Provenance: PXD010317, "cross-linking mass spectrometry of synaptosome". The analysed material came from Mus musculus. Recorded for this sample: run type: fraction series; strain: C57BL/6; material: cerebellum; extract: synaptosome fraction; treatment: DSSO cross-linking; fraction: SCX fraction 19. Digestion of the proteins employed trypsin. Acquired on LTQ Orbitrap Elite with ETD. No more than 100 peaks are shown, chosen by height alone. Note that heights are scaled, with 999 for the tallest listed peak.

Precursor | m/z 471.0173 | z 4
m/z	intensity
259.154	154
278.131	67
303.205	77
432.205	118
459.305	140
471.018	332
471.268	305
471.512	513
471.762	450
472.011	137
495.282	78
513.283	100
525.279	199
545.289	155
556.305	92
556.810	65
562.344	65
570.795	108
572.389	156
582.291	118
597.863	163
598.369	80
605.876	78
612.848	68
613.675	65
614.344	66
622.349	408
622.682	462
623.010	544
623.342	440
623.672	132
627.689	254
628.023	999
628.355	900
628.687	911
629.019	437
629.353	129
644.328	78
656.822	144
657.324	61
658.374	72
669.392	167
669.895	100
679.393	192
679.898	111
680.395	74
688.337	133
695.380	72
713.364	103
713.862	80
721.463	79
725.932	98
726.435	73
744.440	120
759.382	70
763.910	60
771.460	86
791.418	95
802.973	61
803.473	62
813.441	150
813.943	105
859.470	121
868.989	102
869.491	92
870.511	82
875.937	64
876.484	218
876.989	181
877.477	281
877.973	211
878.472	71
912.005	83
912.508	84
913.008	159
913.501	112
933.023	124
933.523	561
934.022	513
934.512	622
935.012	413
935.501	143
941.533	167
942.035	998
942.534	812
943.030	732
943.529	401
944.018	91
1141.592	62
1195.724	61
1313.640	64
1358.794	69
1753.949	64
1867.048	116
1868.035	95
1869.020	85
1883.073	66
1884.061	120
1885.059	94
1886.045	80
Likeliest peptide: QEIHYARPVIILGPM(+15.99)K
Confidence: 0.99
Chemical formula: C86H141N23O22S
Precursor error: +3.1 ppm
Bond coverage: 10 of 15
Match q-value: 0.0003
Protein's organism: Mus musculus
Neutral mass: 1880.040 Da
Residues whose order the peaks leave open: E2-H4, R7-V9, G13-P14
Interpreted peaks: 471.018 (prec^4); 471.268 (prec^4 isotope); 627.689 (prec^3); 876.484 (c15^2); 525.279 (c4); 679.393 (z12^2); 876.989 (c15^2 isotope); 669.392 (c11^2); 597.863 (z11^2); 545.289 (z5); 688.337 (c5); 432.205 (z4); 679.898 (z12^2 isotope); 868.989 (z15^2); 669.895 (c11^2 isotope); 725.932 (c12^2); 556.305 (c9^2); 869.491 (z15^2 isotope); 771.460 (z7); 598.369 (z11^2 isotope); 680.395 (z12^2 2nd isotope); 726.435 (c12^2 isotope); 658.374 (z6); 759.382 (c6); 1358.794 (z12+H); 278.131 (z2); 556.810 (c9^2 isotope); 562.344 (z10^2); 803.473 (c14^2 isotope); 802.973 (c14^2); 1195.724 (z11+H)